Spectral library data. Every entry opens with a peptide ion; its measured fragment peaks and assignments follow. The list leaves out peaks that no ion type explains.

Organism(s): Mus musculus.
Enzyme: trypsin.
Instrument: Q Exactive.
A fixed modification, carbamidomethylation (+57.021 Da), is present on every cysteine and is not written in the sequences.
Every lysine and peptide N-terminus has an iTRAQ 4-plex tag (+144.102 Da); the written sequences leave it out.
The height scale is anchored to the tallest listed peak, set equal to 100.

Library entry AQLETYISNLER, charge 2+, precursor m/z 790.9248
136.076 73% <imm(Y)>
145.108 67% <intact tag>
158.092 18% <y1-NH3>
175.119 100% <y1>
188.150 28% <a1>
201.123 10% <internal-IS>
202.082 14% <internal-SN>
216.146 38% <b1>
228.134 9% <internal-NL>
231.099 8% <internal-ET>
243.134 12% <internal-LE>
287.134 8% <y2-NH3>
316.210 10% <a2>
344.205 68% <b2>
429.295 25% <a3>
457.289 33% <b3>
514.261 10% <y4-NH3>
531.289 14% <y4>
586.332 39% <b4>
618.322 20% <y5>
669.366 18% <b5-H2O>
687.379 15% <b5>
731.411 17% <y6>
850.442 9% <b6>
894.469 21% <y7>
995.515 50% <y8>
1106.556 14% <y9-H2O>
1124.555 52% <y9>
1237.646 28% <y10>
1347.695 14% <y11-H2O>
1365.697 23% <y11>
Match probability: 99%

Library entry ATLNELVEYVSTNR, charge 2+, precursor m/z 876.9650
136.076 30% <imm(Y)>
145.109 64% <intact tag>
158.092 19% <y1-NH3>
175.119 70% <y1>
188.151 46% <a1>
216.146 68% <b1>
228.134 13% <internal-LN>
229.118 16% <internal-VE>
244.093 25% <internal-NE>
272.135 35% <y2-NH3>
289.161 13% <y2>
289.199 21% <a2>
293.113 12% <internal-EY>
299.183 33% <b2-H2O>
317.194 99% <b2>
342.201 12% <internal-ELV>
357.177 34% <internal-LNE>
390.210 18% <y3>
392.181 18% <internal-VEY>
402.283 45% <a3>
412.268 15% <b3-H2O>
430.278 48% <b3>
460.214 20% <y4-NH3>
477.241 33% <y4>
516.326 13% <a4>
544.321 95% <b4>
576.310 23% <y5>
645.369 22% <a5>
673.364 100% <b5>
722.349 11% <y6-NH3>
739.374 75% <y6>
786.449 44% <b6>
868.412 58% <y7>
885.516 16% <b7>
967.484 61% <y8>
1014.556 16% <b8>
1080.567 65% <y9>
1191.601 18% <y10-H2O>
1209.611 41% <y10>
1306.629 15% <y11-NH3>
1323.653 62% <y11>
1436.738 26% <y12>
1537.785 27% <y13>
Match probability: 99%

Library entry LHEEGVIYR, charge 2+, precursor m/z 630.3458
110.071 45% <imm(H)>
136.076 34% <imm(Y)>
145.109 77% <intact tag>
158.092 11% <y1-NH3>
175.119 61% <y1>
230.198 15% <a1>
258.193 18% <b1>
321.155 20% <y2-NH3>
338.182 13% <y2>
355.684 7% <b5(2+)>
395.251 8% <b2>
434.239 7% <y3-NH3>
451.267 7% <y3>
501.754 18% <y8(2+)>
524.295 9% <b3>
607.357 50% <y5>
710.360 21% <b5>
718.393 7% <y6-H2O>
736.399 51% <y6>
781.432 9% <a6>
809.427 17% <b6>
847.432 10% <y7-H2O>
865.442 77% <y7>
985.469 9% <y8-NH3>
1002.500 100% <y8>
Match probability: 99%

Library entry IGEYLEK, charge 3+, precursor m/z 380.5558
102.055 7% <imm(E)>
136.076 71% <imm(Y)>
145.108 29% <intact tag>
201.627 5% <y2-H2O(2+)>
230.198 10% <a1>
258.193 17% <b1>
274.187 2% <y1-NH3>
291.215 76% <y1>
315.214 8% <b2>
402.247 53% <y2-H2O>
416.262 34% <a3>
420.257 56% <y2>
444.257 100% <b3>
533.342 7% <y3>
579.326 20% <a4>
589.312 2% <b4-H2O>
607.321 21% <b4>
Match probability: 95%

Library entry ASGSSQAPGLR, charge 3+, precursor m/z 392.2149
101.071 10% <imm(Q)>
145.108 54% <intact tag>
158.093 17% <y1-NH3>
175.119 57% <y1>
188.151 8% <a1>
216.146 15% <b1>
221.642 24% <y4(2+)>
268.166 9% <internal-PGL>
303.179 10% <b2>
328.198 8% <y3-NH3>
345.225 38% <y3>
360.201 26% <b3>
419.238 11% <a4>
425.251 21% <y4-NH3>
429.222 39% <b4-H2O>
442.278 100% <y4>
447.233 31% <b4>
513.315 23% <y5>
516.255 30% <b5-H2O>
534.267 10% <b5>
662.324 9% <b6>
Match probability: 99%

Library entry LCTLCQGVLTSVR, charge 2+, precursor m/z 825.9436
133.043 8% <imm(C(cam))>
145.109 100% <intact tag>
158.092 17% <y1-NH3>
175.119 91% <y1>
187.108 9% <internal-SV>
230.198 23% <a1>
257.161 8% <y2-NH3>
258.192 40% <b1>
274.188 13% <y2>
289.097 10% <internal-CQ>
346.117 11% <internal-CQG>
361.219 10% <y3>
418.223 23% <b2>
445.186 12% <internal-CQGV>
462.267 16% <y4>
491.275 12% <a3>
501.261 51% <b3-H2O>
519.272 26% <b3>
575.352 17% <y5>
604.363 9% <a4>
614.345 13% <b4-H2O>
632.357 17% <b4>
731.440 30% <y7>
792.386 16% <b5>
842.478 8% <y8-NH3>
859.499 29% <y8>
977.464 26% <b7>
1019.529 80% <y9>
1132.611 41% <y10>
1215.656 8% <y11-H2O>
1233.662 41% <y11>
1393.694 62% <y12>
Match probability: 99%